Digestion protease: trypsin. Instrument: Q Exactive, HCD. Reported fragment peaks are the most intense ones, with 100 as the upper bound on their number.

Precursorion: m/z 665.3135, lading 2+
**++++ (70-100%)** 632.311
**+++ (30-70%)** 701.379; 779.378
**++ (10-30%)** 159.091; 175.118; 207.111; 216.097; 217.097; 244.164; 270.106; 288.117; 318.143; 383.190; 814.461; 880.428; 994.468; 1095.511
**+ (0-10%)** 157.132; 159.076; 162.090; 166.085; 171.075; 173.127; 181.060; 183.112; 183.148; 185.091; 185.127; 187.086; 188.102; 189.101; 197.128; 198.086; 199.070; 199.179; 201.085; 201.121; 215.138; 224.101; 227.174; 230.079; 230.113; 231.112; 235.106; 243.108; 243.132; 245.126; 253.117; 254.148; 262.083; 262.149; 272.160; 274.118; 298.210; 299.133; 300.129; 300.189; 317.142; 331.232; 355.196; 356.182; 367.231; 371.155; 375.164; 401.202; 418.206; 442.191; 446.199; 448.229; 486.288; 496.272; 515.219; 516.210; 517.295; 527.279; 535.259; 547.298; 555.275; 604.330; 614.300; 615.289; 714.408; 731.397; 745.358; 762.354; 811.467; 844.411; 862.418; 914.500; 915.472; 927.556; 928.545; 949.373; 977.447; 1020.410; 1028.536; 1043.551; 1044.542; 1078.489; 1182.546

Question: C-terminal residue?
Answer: That is arginine (R).

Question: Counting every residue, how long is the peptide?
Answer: Number of residues: 11.

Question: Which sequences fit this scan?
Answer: FSTNTFPSWSR, 0.99

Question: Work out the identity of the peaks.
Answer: 159.091 -> imm. W, 175.118 -> y(1), 185.091 -> internal PS, 188.102 -> internal TN-CO, 198.086 -> internal TN-H2O, 207.111 -> a(2), 216.097 -> internal TN, 217.097 -> b(2)-H2O, 235.106 -> b(2), 245.126 -> y(2)-NH3, 262.149 -> y(2), 274.118 -> internal SW, 299.133 -> internal TNT-H2O, 317.142 -> internal TNT, 318.143 -> b(3)-H2O, 448.229 -> y(3), 535.259 -> y(4), 614.300 -> y(5)-H2O, 615.289 -> y(5)-NH3, 632.311 -> y(5), 762.354 -> y(6)-NH3, 779.378 -> y(6), 862.418 -> y(7)-H2O, 880.428 -> y(7), 977.447 -> y(8)-NH3, 994.468 -> y(8), 1078.489 -> y(9)-NH3, 1095.511 -> y(9), 1182.546 -> y(10)

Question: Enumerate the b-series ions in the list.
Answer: b2.

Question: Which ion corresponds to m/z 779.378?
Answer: The identity of the m/z 779.378 peak is y(6): the last 6 residues (FPSWSR), charge 1+.